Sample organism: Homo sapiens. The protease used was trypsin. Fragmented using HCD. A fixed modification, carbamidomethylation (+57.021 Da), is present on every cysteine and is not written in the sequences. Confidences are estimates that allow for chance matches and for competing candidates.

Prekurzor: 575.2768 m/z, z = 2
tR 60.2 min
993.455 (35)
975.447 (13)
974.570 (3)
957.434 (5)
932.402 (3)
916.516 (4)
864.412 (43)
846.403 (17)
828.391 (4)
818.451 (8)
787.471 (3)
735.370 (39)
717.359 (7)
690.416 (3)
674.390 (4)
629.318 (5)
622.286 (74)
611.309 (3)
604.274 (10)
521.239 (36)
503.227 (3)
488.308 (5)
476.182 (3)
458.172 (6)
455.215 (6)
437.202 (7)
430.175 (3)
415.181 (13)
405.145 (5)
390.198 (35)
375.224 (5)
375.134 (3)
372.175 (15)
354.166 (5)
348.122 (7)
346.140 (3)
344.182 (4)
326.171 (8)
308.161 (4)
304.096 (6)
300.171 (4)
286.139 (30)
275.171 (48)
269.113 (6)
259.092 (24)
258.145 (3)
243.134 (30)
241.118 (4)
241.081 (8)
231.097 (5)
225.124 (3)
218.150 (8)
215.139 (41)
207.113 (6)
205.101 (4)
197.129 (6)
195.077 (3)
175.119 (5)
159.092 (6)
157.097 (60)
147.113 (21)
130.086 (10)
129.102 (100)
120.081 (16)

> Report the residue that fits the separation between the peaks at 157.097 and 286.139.
Observed 129.042, residue mass 129.043, matched to glutamate (E).

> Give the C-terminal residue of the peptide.
Lysine, i.e. K.

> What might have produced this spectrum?
[Carbamyl]-LEELTMDGAK (confidence 99%)

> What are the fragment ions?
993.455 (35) y9
975.447 (13) y9-H2O
974.570 (3) unassigned
957.434 (5) unassigned
932.402 (3) b8
916.516 (4) unassigned
864.412 (43) y8
846.403 (17) y8-H2O
828.391 (4) unassigned
818.451 (8) unassigned
787.471 (3) unassigned
735.370 (39) y7
717.359 (7) y7-H2O
690.416 (3) unassigned
674.390 (4) unassigned
629.318 (5) b5
622.286 (74) y6
611.309 (3) b5-H2O
604.274 (10) y6-H2O
521.239 (36) y5
503.227 (3) y5-H2O
488.308 (5) unassigned
476.182 (3) unassigned
458.172 (6) unassigned
455.215 (6) unassigned
437.202 (7) unassigned
430.175 (3) unassigned
415.181 (13) b3
405.145 (5) int TMDG
390.198 (35) y4
375.224 (5) unassigned
375.134 (3) int MDGA
372.175 (15) int EEL
354.166 (5) int EEL-H2O
348.122 (7) int TMD
346.140 (3) unassigned
344.182 (4) int ELT
326.171 (8) int ELT-H2O
308.161 (4) unassigned
304.096 (6) int MDG
300.171 (4) unassigned
286.139 (30) b2
275.171 (48) y3
269.113 (6) unassigned
259.092 (24) int EE
258.145 (3) a2
243.134 (30) int EL
241.118 (4) unassigned
241.081 (8) int EE-H2O
231.097 (5) int EE-CO
225.124 (3) int EL-H2O
218.150 (8) y2
215.139 (41) int LT
207.113 (6) unassigned
205.101 (4) unassigned
197.129 (6) int LT-H2O
195.077 (3) unassigned
175.119 (5) unassigned
159.092 (6) unassigned
157.097 (60) b1
147.113 (21) y1
130.086 (10) y1-NH3
129.102 (100) a1
120.081 (16) unassigned

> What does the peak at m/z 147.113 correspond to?
The ion y1 gives the peak at m/z 147.113; it corresponds to the last residue (K), charge 1+.